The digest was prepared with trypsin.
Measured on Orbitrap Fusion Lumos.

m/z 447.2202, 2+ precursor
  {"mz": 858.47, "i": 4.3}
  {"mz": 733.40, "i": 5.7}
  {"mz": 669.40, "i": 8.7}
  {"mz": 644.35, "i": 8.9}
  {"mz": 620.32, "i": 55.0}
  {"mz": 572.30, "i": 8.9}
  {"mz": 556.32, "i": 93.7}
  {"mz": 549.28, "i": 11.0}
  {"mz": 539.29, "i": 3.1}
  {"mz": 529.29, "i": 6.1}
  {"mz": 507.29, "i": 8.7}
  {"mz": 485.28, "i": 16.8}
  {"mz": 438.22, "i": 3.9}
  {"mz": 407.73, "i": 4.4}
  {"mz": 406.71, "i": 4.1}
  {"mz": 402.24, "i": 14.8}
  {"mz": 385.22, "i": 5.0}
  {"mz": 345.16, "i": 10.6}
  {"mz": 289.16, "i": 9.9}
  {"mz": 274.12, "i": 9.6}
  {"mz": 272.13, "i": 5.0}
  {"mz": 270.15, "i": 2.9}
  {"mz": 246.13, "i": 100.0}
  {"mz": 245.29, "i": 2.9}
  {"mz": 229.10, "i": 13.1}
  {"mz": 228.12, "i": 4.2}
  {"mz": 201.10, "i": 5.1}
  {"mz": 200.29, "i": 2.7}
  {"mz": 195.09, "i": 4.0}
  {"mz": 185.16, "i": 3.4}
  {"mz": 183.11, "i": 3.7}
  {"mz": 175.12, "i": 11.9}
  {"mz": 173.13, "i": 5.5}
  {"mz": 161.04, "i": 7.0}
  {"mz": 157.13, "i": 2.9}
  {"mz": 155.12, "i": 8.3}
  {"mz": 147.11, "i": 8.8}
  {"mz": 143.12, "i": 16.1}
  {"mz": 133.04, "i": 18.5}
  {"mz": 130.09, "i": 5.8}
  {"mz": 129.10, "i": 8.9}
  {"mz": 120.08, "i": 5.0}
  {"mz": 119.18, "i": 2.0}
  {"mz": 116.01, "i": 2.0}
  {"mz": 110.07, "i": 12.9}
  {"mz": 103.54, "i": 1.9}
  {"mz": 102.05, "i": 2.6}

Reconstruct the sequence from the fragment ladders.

At charge 2+, a precursor m/z of 447.2202 gives a neutral mass of 892.426 Da.

y ladder as read from the C-terminus, with water plus a proton (19.018) as the base:
y1 175.12: +156.10 = R
y2 289.16: +114.04 = N
y3 402.24: +113.08 = L/I
y4 549.28: +147.04 = M(+15.99)
y5 620.32: +71.04 = A
y6 733.40: +113.08 = L/I
Last y -> MH+ (whole peptide): 160.03 = C(+57.02)

The b series is read from the N-terminus and starts from a proton (1.007):
b2 274.12: +273.11 = a gap that could be C(+57.02) + L/I, or S + W
b3 345.16: +71.04 = A

Peptide match C(+57.02)LAM(+15.99)INR; calc. mass 892.426 Da. These steps cannot tell L from I.

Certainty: firm
Peak assignments: 133.04 a1; 175.12 y1; 246.13 a2; 272.13 y2-17; 274.12 b2; 289.16 y2; 345.16 b3; 385.22 y3-17; 402.24 y3; 438.22 p-18^2+; 485.28 y4-64; 549.28 y4; 556.32 y5-64; 620.32 y5; 669.40 y6-64; 733.40 y6